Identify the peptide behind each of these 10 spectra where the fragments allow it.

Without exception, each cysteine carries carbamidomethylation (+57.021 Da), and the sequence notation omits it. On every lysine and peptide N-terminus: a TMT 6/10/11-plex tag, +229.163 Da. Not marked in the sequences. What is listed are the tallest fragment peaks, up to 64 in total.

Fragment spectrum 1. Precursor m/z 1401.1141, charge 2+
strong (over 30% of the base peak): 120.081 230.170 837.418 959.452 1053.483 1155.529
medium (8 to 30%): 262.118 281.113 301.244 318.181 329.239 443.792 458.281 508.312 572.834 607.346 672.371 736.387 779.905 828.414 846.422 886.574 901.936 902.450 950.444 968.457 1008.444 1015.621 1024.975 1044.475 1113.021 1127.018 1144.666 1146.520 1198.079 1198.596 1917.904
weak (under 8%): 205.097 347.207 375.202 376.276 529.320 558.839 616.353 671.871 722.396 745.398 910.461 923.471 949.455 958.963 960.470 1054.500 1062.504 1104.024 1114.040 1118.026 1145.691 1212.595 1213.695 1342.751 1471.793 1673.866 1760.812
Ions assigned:
- y2, 281.113
- b1, 329.239
- b2, 458.281
- b3, 529.320
- b4, 886.574
- b5, 1015.621
- b6, 1144.666
- b13^2, 1008.444
- b7-98, 1213.695
- b10-98^2, 779.905
- b11-98^2, 837.418
- b12-98^2, 901.936
- b13-98, 1917.904
- b13-98^2, 959.452
- b14-98^2, 1024.975
- b15-98^2, 1053.483
- b16-98^2, 1127.018
- b17-98^2, 1155.529
- a1, 301.244
- internal GF, 205.097
- internal GFG, 262.118
- internal FGL, 318.181
- internal GFGL, 375.202
- internal KEE, 616.353
- immonium F, 120.081
- intact tag, 230.170
Candidate: VEAKEES[+79.9663]EESDEDMGFGLFD (95%)
Modifications: phosphorylation on S7
Cleavages seen: 8 of 19
Source protein: Large ribosomal subunit protein uL10 (Rplp0, P19945)

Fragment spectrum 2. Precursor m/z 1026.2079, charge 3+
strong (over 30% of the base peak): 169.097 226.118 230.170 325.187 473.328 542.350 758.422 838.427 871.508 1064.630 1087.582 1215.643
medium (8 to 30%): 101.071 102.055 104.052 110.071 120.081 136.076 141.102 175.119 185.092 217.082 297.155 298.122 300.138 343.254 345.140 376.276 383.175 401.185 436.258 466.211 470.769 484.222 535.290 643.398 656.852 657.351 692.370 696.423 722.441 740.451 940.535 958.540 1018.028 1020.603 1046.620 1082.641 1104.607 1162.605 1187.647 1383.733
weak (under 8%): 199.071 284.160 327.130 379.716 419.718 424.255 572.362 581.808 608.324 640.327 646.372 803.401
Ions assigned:
- y1, 376.276
- y2, 473.328
- y3, 640.327
- y5, 838.427
- y5^2, 419.718
- y8, 1162.605
- y8^2, 581.808
- b1, 343.254
- b3, 572.362
- b4, 643.398
- b5, 758.422
- b6, 871.508
- b7, 958.540
- b8, 1087.582
- b9, 1215.643
- b11, 1383.733
- y3-98, 542.350
- y5-98, 740.451
- y8-98, 1064.630
- b7-18, 940.535
- a9, 1187.647
- internal PA-28, 141.102
- internal PA, 169.097
- internal SE-18, 199.071
- internal SE, 217.082
- internal QP, 226.118
- internal QPA, 297.155
- internal PAM, 300.138
- internal VPQ, 325.187
- internal SEQ-18, 327.130
- internal SEQ, 345.140
- internal PAMT, 401.185
- internal VVPQ, 424.255
- immonium Q, 101.071
- immonium E, 102.055
- immonium M, 104.052
- intact tag, 230.170
Candidate: LTQADISEQPAMTTVVPQVPTS[+79.9663]PK (99%)
Modifications: phosphorylation on S22
Cleavages seen: 14 of 23

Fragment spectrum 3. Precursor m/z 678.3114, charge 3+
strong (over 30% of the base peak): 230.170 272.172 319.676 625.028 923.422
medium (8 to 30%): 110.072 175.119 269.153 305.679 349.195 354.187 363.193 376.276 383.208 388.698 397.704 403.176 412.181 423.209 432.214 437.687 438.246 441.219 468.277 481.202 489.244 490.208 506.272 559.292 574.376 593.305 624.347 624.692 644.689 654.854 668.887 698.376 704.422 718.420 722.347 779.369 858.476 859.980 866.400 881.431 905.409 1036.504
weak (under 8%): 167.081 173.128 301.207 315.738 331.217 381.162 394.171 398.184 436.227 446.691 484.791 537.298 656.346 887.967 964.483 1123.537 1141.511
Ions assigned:
- y1, 175.119
- y4, 506.272
- y5, 593.305
- y6, 722.347
- y7, 779.369
- y8, 866.400
- y9, 923.422
- y10, 1036.504
- y11, 1123.537
- b1, 331.217
- b2, 468.277
- b5^2, 412.181
- y4-17, 489.244
- y9-18, 905.409
- b3-98, 537.298
- b3-98^2, 269.153
- b4-98^2, 319.676
- b5-98^2, 363.193
- b5-18^2, 403.176
- b6-18^2, 446.691
- b7-18^2, 490.208
- immonium H, 110.072
- intact tag, 230.170
Candidate: THS[+79.9663]TSSSIGSGESPFSR (95%)
Modifications: phosphorylation on S3
Cleavages seen: 12 of 16

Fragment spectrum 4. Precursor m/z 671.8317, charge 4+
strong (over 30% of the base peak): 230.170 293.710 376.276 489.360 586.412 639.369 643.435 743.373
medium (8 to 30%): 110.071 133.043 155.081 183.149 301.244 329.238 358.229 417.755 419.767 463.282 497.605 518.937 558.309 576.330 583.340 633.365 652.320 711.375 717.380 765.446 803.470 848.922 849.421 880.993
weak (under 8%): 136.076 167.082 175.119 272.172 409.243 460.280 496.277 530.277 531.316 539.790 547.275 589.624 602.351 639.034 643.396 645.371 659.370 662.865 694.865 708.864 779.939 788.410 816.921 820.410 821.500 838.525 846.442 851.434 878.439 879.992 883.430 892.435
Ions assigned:
- y1, 376.276
- y2, 489.360
- y3, 586.412
- y3^2, 293.710
- y4, 643.435
- y5, 803.470
- b1, 329.238
- b2, 460.280
- b3, 531.316
- b4, 602.351
- b5, 717.380
- b6, 788.410
- b8^2, 530.277
- b10^2, 652.320
- b11^2, 708.864
- b12-98^2, 743.373
- b14-98^2, 820.410
- b15-98^2, 848.922
- b16-98^2, 892.435
- a1, 301.244
- internal PG, 155.081
- immonium C(cam), 133.043
- intact tag, 230.170
- b15-98^2 M+1, 849.421
Candidate: VMAADADRPM[+15.9949]LS[+79.9663]PGGSCGPIK (99%)
Modifications: oxidation on M10 and phosphorylation on S12
Cleavages seen: 14 of 20
Source protein: General transcription factor II-I (Gtf2i, Q5U2Y1)

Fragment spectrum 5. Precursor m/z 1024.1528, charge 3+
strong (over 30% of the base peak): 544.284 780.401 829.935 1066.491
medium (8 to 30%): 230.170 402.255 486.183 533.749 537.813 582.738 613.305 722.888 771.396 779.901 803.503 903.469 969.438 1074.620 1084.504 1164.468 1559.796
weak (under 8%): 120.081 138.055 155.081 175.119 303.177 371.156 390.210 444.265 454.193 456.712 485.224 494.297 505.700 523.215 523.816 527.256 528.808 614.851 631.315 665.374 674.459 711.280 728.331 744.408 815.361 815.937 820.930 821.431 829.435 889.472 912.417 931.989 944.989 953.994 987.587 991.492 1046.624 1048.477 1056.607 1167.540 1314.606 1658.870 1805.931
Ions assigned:
- y1, 175.119
- y2, 303.177
- y3, 390.210
- y5, 544.284
- y6, 711.280
- y9^2, 505.700
- y11, 1164.468
- y11^2, 582.738
- b2, 674.459
- b3, 803.503
- b3^2, 402.255
- b5, 987.587
- b5^2, 494.297
- b6, 1074.620
- b6^2, 537.813
- b8^2, 614.851
- b9^2, 665.374
- b10^2, 722.888
- b11, 1559.796
- b11^2, 780.401
- b12, 1658.870
- b12^2, 829.935
- b13, 1805.931
- b13^2, 903.469
- b14^2, 953.994
- y5-17, 527.256
- y6-98, 613.305
- y7-98, 728.331
- y8-98, 815.361
- y9-98, 912.417
- y9-98^2, 456.712
- y10-98, 969.438
- y10-98^2, 485.224
- y11-98, 1066.491
- y11-98^2, 533.749
- y12-98, 1167.540
- y13-98, 1314.606
- b6-18, 1056.607
- b6-18^2, 528.808
- b11-18^2, 771.396
- b12-18^2, 820.930
- b14-18^2, 944.989
- a6, 1046.624
- prec-98^3, 991.492
- internal PG, 155.081
- internal PGTD, 371.156
- internal PGPSD, 454.193
- internal PGTDD, 486.183
- immonium F, 120.081
- intact tag, 230.170
- b12-18^2 M+1, 821.431
Candidate: SKEPSSPGTDDVFTPGPSDS[+79.9663]PGSQR (95%)
Modifications: phosphorylation on S20
Cleavages seen: 17 of 24
Source protein: Sodium/hydrogen exchanger 1 (Slc9a1, P26431)

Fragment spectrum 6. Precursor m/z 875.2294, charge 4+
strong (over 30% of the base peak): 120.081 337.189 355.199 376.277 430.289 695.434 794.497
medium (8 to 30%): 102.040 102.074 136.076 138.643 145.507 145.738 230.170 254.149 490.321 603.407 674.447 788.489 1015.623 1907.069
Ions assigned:
- y1, 376.277
- y2, 490.321
- y3, 603.407
- y4, 674.447
- y5, 788.489
- y7, 1015.623
- b2, 430.289
- b5, 695.434
- b6, 794.497
- internal PGVT, 355.199
- immonium F, 120.081
- intact tag, 230.170
Candidate: TVPPAVPGVTFLSGGQSEEEASINLNAINK (90%)
Modifications: only the fixed ones
Cleavages seen: 9 of 29

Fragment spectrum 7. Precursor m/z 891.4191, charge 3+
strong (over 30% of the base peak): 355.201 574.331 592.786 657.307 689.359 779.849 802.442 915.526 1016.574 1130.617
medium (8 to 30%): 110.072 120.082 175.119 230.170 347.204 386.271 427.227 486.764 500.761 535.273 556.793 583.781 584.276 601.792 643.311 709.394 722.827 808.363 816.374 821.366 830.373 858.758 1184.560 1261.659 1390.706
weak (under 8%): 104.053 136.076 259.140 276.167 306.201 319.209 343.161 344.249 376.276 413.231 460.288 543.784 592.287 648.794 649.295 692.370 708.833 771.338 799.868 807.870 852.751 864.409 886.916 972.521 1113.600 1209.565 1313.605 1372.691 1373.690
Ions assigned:
- y1, 175.119
- y2, 276.167
- y3, 347.204
- y4, 460.288
- y5, 574.331
- y6, 689.359
- y7, 802.442
- y8, 915.526
- y9, 1016.574
- y10, 1130.617
- y11, 1261.659
- y12, 1390.706
- b1, 386.271
- b4, 709.394
- b4^2, 355.201
- b6^2, 427.227
- b7^2, 500.761
- y2-17, 259.140
- y10-17, 1113.600
- y12-18, 1372.691
- b4-17, 692.370
- b8-98^2, 535.273
- b9-98, 1184.560
- b9-98^2, 592.786
- b10-98, 1313.605
- b10-98^2, 657.307
- b11-98^2, 722.827
- b12-98^2, 779.849
- b13-98^2, 830.373
- b14-98^2, 886.916
- prec-98^3, 858.758
- internal LDN, 343.161
- immonium M, 104.053
- immonium H, 110.072
- immonium F, 120.082
- intact tag, 230.170
- y12-18 M+1, 1373.690
Candidate: RHADGSFS[+79.9663]DEMNTILDNLATR (99%)
Modifications: phosphorylation on S8
Cleavages seen: 16 of 20
Source protein: Pro-glucagon (Gcg, P06883)

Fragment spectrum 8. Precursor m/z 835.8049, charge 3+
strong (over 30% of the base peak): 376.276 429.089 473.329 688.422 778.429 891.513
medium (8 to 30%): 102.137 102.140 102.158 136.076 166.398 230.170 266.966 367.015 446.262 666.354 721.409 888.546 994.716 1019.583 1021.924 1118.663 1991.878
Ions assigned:
- y1, 376.276
- y2, 473.329
- y4, 688.422
- y6, 888.546
- b5, 721.409
- b6, 778.429
- b7, 891.513
- b8, 1019.583
- intact tag, 230.170
Candidate: FTATAGIQVVGDDLTVTNPK (90%)
Modifications: only the fixed ones
Cleavages seen: 8 of 19

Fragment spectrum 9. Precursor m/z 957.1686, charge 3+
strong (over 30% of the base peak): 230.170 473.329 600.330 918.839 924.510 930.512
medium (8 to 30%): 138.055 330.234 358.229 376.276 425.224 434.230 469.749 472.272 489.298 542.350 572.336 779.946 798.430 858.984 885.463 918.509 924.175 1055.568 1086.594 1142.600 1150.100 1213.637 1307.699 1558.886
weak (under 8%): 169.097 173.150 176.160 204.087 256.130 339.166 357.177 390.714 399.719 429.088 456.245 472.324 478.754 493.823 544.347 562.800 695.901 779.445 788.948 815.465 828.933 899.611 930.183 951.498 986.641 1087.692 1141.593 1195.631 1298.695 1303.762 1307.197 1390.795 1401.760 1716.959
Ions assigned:
- y1, 376.276
- y2, 473.329
- y11^2, 828.933
- b1, 358.229
- b2, 472.272
- b3, 600.330
- b5, 798.430
- b6, 885.463
- b8, 1055.568
- b9, 1142.600
- b10, 1213.637
- y3-98, 542.350
- y4-98, 899.611
- y5-98, 986.641
- y5-98^2, 493.823
- y6-98, 1087.692
- y6-98^2, 544.347
- y8-98, 1303.762
- y9-98, 1390.795
- y9-98^2, 695.901
- y11-98, 1558.886
- y11-98^2, 779.946
- y12-98^2, 815.465
- y13-98, 1716.959
- y13-98^2, 858.984
- y18-98^2, 1086.594
- b10-18, 1195.631
- b19-98^2, 1150.100
- a1, 330.234
- a3, 572.336
- prec-98^3, 924.510
- prec-17^3, 951.498
- internal AP, 169.097
- internal SAP, 256.130
- internal PTSA, 357.177
- internal PTSAV, 456.245
- intact tag, 230.170
Candidate: QNQPTSAVSAPASSETSKS[+79.9663]PK (98%)
Modifications: phosphorylation on S19
Cleavages seen: 10 of 20
Source protein: E3 SUMO-protein ligase RanBP2 (Ranbp2, A0A8I5YC36)

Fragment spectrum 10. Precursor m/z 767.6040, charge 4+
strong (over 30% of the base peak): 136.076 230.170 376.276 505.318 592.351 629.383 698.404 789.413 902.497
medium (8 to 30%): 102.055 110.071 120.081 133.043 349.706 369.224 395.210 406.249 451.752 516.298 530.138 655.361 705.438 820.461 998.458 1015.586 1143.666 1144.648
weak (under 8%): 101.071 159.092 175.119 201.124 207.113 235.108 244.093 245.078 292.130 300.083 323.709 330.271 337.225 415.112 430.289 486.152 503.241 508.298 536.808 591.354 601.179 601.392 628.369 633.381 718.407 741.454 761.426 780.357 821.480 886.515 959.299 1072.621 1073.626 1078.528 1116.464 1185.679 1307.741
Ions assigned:
- y1, 376.276
- y2, 505.318
- y3, 592.351
- y4, 705.438
- y5, 820.461
- b4, 516.298
- b5, 629.383
- b6, 789.413
- b7, 902.497
- b8, 1015.586
- a5, 601.392
- internal IS, 201.124
- internal AY-28, 207.113
- internal AY, 235.108
- internal EN, 244.093
- internal DE, 245.078
- internal GAY, 292.130
- immonium E, 102.055
- immonium C(cam), 133.043
- immonium Y, 136.076
- intact tag, 230.170
Candidate: ATGGLCLLGAYADS[+79.9663]DDDENDISEK (60%); ATGGLCLLGAY[+79.9663]ADSDDDENDISEK (30%)
The doubt is over which residue is modified.
Source protein: Formin-binding protein 4 (Fnbp4, A6HN70)

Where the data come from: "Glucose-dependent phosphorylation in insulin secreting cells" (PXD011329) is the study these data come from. The sample is from Rattus norvegicus. Proteins were proteolysed with trypsin. The spectra were recorded on LTQ Orbitrap Elite.